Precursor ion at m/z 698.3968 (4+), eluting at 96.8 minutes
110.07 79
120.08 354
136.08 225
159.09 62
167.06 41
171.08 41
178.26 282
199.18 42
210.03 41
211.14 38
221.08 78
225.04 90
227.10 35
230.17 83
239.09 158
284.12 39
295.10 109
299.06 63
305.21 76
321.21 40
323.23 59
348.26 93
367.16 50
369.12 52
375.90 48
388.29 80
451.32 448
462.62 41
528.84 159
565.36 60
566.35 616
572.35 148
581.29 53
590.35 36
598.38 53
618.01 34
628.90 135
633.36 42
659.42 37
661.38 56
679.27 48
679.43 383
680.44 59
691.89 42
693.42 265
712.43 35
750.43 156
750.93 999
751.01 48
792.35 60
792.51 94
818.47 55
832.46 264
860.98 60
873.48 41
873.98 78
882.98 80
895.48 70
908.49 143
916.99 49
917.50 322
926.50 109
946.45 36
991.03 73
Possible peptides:
1. [+304.2071]-K[+304.2071]GYVSLEDYTSFLIDK[+304.2071]: 0.90
Formula: C111[13C]21H207N21[15N]6O37
Share of listed intensity explained: 63%
Backbone bonds with an ion: 13 of 15
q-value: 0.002
Protein's organism: Mus musculus
Residues the ladder does not order: K1-Y3
Peak identities:
- 750.93: b8^2+
- 566.35: y2
- 451.32: y1
- 679.43: y3
- 120.08: imm. F
- 917.50: y13^2+
- 693.42: b7^2+
- 832.46: b9^2+
- 136.08: imm. Y
- 528.84: b4^2+
- 572.35: b5^2+
- 908.49: y13-H2O^2+
- 628.90: b6^2+
- 926.50: b11^2+
- 792.51: y4
- 882.98: b10^2+
- 873.98: b10-H2O^2+
- 305.21: intact tag
- 991.03: b12-H2O^2+

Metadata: The specimen is from Mus musculus. Sample conditions: material: heart. The protease used was trypsin. Fragmentation: HCD; instrument: Orbitrap Fusion Lumos.